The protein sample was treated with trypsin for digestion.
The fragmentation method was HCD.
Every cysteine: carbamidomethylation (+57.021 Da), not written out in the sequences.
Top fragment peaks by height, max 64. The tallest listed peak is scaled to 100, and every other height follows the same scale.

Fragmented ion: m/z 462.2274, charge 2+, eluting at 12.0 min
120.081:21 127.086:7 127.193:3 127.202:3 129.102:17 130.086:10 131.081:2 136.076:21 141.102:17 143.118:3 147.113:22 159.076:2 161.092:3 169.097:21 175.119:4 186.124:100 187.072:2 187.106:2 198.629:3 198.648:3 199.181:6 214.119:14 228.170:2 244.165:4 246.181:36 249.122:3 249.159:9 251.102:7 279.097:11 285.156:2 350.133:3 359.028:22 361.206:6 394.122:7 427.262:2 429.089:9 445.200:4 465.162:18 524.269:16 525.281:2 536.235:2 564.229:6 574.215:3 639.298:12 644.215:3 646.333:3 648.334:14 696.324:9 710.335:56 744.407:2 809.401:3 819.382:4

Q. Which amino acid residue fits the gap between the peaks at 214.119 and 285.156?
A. For a gap of 71.037, the match is alanine (A), with residue mass 71.037.

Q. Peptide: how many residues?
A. Length: 8 residues.

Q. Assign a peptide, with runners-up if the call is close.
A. NVADYDVK (near certain, 99%)

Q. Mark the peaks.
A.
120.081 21 ?
127.086 7 ?
127.193 3 ?
127.202 3 ?
129.102 17 y1-H2O+
130.086 10 y1-NH3+
131.081 2 ?
136.076 21 imm. Y
141.102 17 ?
143.118 3 ?
147.113 22 y1+
159.076 2 AD-CO internal
161.092 3 ?
169.097 21 ?
175.119 4 ?
186.124 100 a2+
187.072 2 AD internal
187.106 2 ?
198.629 3 ?
198.648 3 ?
199.181 6 ?
214.119 14 b2+
228.170 2 y2-H2O+
244.165 4 ?
246.181 36 y2+
249.122 3 ?
249.159 9 ?
251.102 7 DY-CO internal
279.097 11 DY internal
285.156 2 b3+
350.133 3 ADY internal
359.028 22 ?
361.206 6 y3+
394.122 7 DYD internal
427.262 2 ?
429.089 9 ?
445.200 4 ?
465.162 18 ADYD internal
524.269 16 y4+
525.281 2 ?
536.235 2 ?
564.229 6 ?
574.215 3 ?
639.298 12 y5+
644.215 3 ?
646.333 3 ?
648.334 14 ?
696.324 9 ?
710.335 56 y6+
744.407 2 ?
809.401 3 y7+
819.382 4 ?